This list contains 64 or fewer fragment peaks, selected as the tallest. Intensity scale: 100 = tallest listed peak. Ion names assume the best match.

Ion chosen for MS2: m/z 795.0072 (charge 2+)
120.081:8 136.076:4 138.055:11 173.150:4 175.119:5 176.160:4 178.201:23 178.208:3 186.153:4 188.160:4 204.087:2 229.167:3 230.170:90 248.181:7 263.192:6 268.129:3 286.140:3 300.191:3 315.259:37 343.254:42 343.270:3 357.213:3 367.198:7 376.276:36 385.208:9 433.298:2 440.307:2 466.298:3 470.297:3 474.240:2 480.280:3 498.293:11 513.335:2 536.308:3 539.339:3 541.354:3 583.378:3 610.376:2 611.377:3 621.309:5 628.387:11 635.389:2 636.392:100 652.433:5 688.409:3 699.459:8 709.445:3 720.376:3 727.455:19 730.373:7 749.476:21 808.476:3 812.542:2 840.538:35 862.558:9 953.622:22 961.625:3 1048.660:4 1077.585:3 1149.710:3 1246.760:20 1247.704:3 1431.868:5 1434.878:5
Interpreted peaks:
376.276	y1+ +K[TMT6plex]
539.339	y2+ +Y
636.392	y3+ +P
749.476	y4+ +L
862.558	y5+ +L
961.625	y6+ +V
1048.660	y7+ +S
1149.710	y8+ +T
1246.760	y9+ +P
343.254	b1+ +[TMT6plex]-L
440.307	b2+ +P
541.354	b3+ +T
628.387	b4+ +S
727.455	b5+ +V
840.538	b6+ +L
953.622	b7+ +L
610.376	b4-H2O+
709.445	b5-H2O+
315.259	a1+
699.459	a5+
812.542	a6+
268.129	internal-PTS-H2O
286.140	internal-PTS
300.191	internal-SVL
385.208	internal-PTSV
498.293	internal-PTSVL
611.377	internal-PTSVLL
136.076	imm(Y)
230.170	tag ion
Possible identities:
1. [TMT6plex]-LPTSVLLPYK[TMT6plex] (almost certain)
Elemental formula: C71[13C]8H131N13[15N]2O18 | Mass error: -0.4 ppm | Intensity explained: 76% | Taxon: Mus musculus | Stretches of unproven order: none

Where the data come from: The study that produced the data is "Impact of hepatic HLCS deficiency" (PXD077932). Sample species: Mus musculus. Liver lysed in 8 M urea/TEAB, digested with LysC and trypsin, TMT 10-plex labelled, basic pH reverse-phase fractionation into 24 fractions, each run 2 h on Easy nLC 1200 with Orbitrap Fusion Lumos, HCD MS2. The sample: run type: fraction series; material: liver; genotype: Hlcs floxed; time: 24 h fasted; tmt mix: eGFP-injected control and iCre-injected Hlcs liver knockout; fraction: 24. Enzyme used for proteolysis: trypsin. For these measurements the instrument was Orbitrap Fusion Lumos and fragmentation was done by HCD.